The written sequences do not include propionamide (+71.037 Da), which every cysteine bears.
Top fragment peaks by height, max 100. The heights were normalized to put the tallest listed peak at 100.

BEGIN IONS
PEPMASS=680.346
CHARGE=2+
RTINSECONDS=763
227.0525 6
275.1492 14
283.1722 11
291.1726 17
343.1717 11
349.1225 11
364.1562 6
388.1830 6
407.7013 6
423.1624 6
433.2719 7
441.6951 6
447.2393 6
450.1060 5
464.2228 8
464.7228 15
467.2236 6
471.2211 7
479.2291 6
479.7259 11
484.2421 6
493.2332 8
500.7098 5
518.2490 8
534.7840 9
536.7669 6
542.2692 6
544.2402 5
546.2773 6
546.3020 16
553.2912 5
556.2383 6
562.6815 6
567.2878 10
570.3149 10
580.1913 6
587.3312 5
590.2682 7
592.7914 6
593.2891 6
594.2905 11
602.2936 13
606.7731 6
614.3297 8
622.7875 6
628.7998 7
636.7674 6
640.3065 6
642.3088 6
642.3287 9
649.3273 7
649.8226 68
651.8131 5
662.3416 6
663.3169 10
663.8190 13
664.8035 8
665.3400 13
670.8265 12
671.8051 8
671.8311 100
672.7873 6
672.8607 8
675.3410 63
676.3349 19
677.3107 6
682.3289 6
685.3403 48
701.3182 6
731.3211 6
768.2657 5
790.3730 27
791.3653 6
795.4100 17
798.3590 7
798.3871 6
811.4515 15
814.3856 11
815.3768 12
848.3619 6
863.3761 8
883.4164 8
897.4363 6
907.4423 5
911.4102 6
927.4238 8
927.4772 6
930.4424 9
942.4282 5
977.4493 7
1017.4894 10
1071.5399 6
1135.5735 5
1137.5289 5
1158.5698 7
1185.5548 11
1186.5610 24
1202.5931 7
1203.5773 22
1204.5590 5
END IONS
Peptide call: RYLHDESGLNR
Match confidence: confident
Modified residues: none; Intensity explained: 38%; Backbone bonds with an ion: 8 of 10; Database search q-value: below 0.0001; From protein: Septin-2 (SEPTIN2, Q15019); Residues: 128-138; Species: Homo sapiens; Order taken from the database: Y2-L3, S7-G8
Fragment ions:
y5: 546.30
y6: 675.34
y7: 790.37
y8: 927.42
y8^2+: 464.22
y10: 1203.58
y10^2+: 602.29
b4: 570.31
b5: 685.34
b5^2+: 343.17
b6: 814.39
b6^2+: 407.70
b8^2+: 479.73
b9: 1071.54
b10: 1185.55
b10^2+: 593.29
y10-17: 1186.56
b4-17: 553.29
b7-18: 883.42
parent-17^2+: 671.83

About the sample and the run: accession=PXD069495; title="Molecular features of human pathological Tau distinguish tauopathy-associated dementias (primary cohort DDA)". The biological material was derived from Homo sapiens. Conditions of this sample: material: cerebral cortex; clinical group: chronic traumatic encephalopathy; extract: sarkosyl-insoluble fraction. Peptides were generated by digestion with trypsin. Instrument for these spectra: timsTOF Pro.